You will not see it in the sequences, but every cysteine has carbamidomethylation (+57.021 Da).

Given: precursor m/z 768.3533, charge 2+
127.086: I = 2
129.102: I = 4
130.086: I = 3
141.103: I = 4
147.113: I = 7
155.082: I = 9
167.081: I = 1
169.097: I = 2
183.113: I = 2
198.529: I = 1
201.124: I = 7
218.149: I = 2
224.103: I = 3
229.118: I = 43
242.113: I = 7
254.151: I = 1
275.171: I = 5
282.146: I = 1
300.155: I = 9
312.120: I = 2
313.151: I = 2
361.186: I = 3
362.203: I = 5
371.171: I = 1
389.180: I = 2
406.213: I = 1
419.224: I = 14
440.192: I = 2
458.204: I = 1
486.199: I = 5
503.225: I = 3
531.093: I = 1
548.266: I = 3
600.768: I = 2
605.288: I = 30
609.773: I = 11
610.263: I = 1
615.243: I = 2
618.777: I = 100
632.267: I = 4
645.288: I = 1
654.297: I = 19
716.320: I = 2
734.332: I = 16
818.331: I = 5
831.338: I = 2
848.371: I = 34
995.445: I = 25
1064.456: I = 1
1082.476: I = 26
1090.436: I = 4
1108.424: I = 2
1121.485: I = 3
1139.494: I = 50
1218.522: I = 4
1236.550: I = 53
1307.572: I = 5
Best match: LDAPGSFNEGEGSGAK
Match confidence: very strong
Next best: n/a
Modifications: none
Error: +1.4 ppm
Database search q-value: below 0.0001
Protein match: Band 7 domain-containing protein (SMACR_08263, A0A8S8ZQP6)
Organism: Sordaria macrospora
Neutral mass: 1534.692 Da
Cleavage: one end was not made by the enzyme
Peak assignments:
y1+: 147.11
y2+: 218.15
y3+: 275.17
y4+: 362.20
y5+: 419.22
y6+: 548.27
y7+: 605.29
y8+: 734.33
y9+: 848.37
y10+: 995.45
y11+: 1082.48
y12+: 1139.49
y13+: 1236.55
y13++: 618.78
y14++: 654.30
b2+: 229.12
b3+: 300.16
y1-H2O+: 129.10
y1-NH3+: 130.09
y8-H2O+: 716.32
y11-H2O+: 1064.46
y12-H2O+: 1121.49
y13-H2O++: 609.77
y13-NH3++: 610.26
y14-H2O++: 645.29
b3-H2O+: 282.15
a2+: 201.12
internal PG-CO: 127.09
internal AP-CO: 141.10
internal PG: 155.08
internal AP: 169.10
internal PGS-H2O: 224.10
internal PGS: 242.11
internal APGS: 313.15
internal PGSF: 389.18
internal PGSFN: 503.23
internal PGSFNE: 632.27

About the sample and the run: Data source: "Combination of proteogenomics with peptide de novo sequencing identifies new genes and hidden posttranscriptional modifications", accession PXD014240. Source organism: Sordaria macrospora. Experimental condition: strain: R19027 (wild type); genotype: wild type; genome: PRJNA391581; material: mycelium; time: 7 days; medium: BMM liquid medium; method: trypsin digestion, pH 8. Cleavage enzyme: trypsin.